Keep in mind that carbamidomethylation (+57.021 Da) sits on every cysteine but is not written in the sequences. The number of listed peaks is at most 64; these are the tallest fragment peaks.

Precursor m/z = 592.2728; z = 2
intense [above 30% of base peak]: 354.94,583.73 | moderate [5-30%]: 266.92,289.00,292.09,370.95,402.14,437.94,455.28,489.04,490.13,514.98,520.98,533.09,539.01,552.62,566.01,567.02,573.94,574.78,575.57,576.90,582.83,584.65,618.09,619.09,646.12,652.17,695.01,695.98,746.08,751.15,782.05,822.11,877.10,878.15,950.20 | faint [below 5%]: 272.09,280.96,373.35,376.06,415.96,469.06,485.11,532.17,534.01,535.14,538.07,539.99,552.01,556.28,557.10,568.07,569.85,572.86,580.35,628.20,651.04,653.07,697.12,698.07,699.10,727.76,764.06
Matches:
1. (-17.03)-QYYQESLNR (confidence 0.99)
Monoisotopic mass: 1182.5306 Da
Explained intensity: 26%
Observed mass: 1182.531 Da
Stretches of unproven order: Q1-Y2, N8-R9
Fragment assignments: y2 (289.00) | y3 (402.14) | b3 (437.94) | y7++ (455.28) | y4 (489.04) | y4 isotope (490.13) | a4 (538.07) | b4 (566.01) | b4 isotope (567.02) | y5 (618.09) | y5 isotope (619.09) | b5 (695.01) | b6-H2O (764.06) | b6 (782.05) | b7-H2O (877.10)

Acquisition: Enzymatic digestion was performed using trypsin. Fragmentation used: CID. Fragment tolerance: 0.5 m/z.